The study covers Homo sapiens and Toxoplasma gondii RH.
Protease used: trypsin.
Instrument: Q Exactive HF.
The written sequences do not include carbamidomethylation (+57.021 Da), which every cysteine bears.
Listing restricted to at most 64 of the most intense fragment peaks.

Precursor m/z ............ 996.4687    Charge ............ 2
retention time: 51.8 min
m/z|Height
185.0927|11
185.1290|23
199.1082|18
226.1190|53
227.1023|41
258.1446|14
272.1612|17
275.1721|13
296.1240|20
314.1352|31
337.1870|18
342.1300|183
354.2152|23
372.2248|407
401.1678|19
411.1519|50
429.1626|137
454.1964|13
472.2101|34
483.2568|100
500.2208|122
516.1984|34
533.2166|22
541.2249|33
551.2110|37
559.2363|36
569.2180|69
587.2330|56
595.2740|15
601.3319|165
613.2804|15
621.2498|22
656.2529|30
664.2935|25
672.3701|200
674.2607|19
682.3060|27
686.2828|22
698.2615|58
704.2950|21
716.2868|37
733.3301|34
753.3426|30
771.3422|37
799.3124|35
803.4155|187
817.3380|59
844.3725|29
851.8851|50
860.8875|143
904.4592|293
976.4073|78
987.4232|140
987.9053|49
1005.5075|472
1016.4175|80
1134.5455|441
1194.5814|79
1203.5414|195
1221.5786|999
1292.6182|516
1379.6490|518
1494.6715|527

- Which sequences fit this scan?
  - LASPEDSASETTMATQPQK - 0.99

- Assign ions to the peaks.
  {"185.0927": "internal SP", "185.1290": "b2+", "199.1082": "internal PE-CO", "226.1190": "internal QP", "227.1023": "internal PE", "258.1446": "y2-NH3+", "272.1612": "b3+", "275.1721": "y2+", "296.1240": "internal SPE-H2O", "314.1352": "internal SPE", "342.1300": "internal PED", "354.2152": "y3-H2O+", "372.2248": "y3+", "429.1626": "internal SPED", "483.2568": "y4-NH3+", "587.2330": "internal PEDSAS", "595.2740": "b6-H2O+", "601.3319": "y5+", "613.2804": "b6+", "672.3701": "y6+", "682.3060": "b7-H2O+", "753.3426": "b8-H2O+", "803.4155": "y7+", "851.8851": "y16-H2O++", "860.8875": "y16++", "904.4592": "y8+", "987.4232": "b10+", "1005.5075": "y9+", "1134.5455": "y10+", "1221.5786": "y11+", "1292.6182": "y12+", "1379.6490": "y13+", "1494.6715": "y14+"}

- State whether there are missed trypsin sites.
  No missed cleavages.

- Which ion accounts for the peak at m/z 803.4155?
  The ion at m/z 803.4155 is y7+, corresponding to the last 7 residues (MATQPQK), charge 1+.

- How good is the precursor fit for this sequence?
  Calc. m/z 996.4650, error +3.8 ppm.